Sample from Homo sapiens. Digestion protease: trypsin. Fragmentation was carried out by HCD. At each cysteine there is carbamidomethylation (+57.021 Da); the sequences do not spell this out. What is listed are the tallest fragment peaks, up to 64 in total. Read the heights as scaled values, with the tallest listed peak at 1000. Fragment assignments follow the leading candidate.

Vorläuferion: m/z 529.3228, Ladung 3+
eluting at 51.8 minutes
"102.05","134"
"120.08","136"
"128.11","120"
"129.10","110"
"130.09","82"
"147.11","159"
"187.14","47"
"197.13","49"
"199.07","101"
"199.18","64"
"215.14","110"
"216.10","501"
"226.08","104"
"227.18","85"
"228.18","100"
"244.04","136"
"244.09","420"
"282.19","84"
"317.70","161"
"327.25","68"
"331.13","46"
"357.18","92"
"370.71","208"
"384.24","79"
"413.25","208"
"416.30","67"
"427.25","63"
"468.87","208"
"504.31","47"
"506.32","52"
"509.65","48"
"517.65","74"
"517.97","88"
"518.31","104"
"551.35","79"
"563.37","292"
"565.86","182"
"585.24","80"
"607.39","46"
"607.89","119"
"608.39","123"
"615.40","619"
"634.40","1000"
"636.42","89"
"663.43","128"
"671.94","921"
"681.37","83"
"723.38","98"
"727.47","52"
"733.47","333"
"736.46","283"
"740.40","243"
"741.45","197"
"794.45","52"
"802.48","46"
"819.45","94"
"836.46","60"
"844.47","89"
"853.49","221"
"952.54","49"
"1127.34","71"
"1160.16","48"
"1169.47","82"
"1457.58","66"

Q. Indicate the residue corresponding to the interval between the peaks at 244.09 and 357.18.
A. A residue mass of 113.08, that of leucine or isoleucine (L/I), matches the observed gap of 113.09.

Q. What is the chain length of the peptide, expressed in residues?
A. Residue count: 13.

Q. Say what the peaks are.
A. 634.40 y5, 671.94 y11^2+, 615.40 y10^2+, 216.10 a2, 244.09 b2, 733.47 y6, 563.37 y4, 736.46 y12^2+, 740.40 b6, 853.49 b7, 370.71 b6^2+, 565.86 y9^2+, 317.70 y5^2+, 147.11 y1, 120.08 immonium F, 102.05 immonium E, 663.43 y11-NH3^2+, 129.10 y1-H2O, 226.08 b2-H2O, 723.38 b6-NH3, 357.18 b3, 282.19 y4^2+, 130.09 y1-NH3, 384.24 int VRQ, 416.30 y3, 427.25 b7^2+, 836.46 b7-NH3, 727.47 y12-H2O^2+, 952.54 b8

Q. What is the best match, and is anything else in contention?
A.
- NELVRQLVAFIRK 0.99

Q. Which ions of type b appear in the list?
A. b2, b3, b6, b7 and b8.

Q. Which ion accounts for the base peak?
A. m/z 634.40 is identified as y5, representing the last 5 residues (AFIRK), charge 1+.